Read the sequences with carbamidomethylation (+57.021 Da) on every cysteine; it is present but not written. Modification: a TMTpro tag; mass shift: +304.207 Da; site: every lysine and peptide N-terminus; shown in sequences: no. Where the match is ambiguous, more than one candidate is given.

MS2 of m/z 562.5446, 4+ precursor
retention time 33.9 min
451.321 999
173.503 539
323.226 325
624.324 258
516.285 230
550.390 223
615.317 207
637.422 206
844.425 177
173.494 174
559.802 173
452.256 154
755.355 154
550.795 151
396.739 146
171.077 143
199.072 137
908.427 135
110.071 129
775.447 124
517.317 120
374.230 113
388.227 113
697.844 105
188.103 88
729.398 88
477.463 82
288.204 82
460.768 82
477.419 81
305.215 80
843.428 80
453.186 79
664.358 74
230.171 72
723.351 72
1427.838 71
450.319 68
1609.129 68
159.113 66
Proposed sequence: FSVHQQSEM(ox)DTSVK, probability 99%
Modifications: oxidation on M9
Formula: C84[13C]14H157N21[15N]4O32S
Theoretical neutral mass: 2246.1498 Da
Error: -0.2 ppm
Matched intensity: 51%
Source protein: Integrin alpha-V (Itgav, P43406)
Location: 729-742
Annotation:
451.321  y(1)+
624.324  b(8)++
516.285  b(6)++
550.390  y(2)+
615.317  b(8)-H2O++
637.422  y(3)+
559.802  b(7)++
452.256  b(5)++
755.355  b(10)++
550.795  b(7)-H2O++
110.071  imm(H)
775.447  b(4)+
388.227  b(4)++
697.844  b(9)++
305.215  intact tag

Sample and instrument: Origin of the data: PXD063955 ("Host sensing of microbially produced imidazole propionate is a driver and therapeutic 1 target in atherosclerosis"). Sample species: Mus musculus. Protease used: trypsin. Which instrument and fragmentation? Orbitrap Fusion and HCD.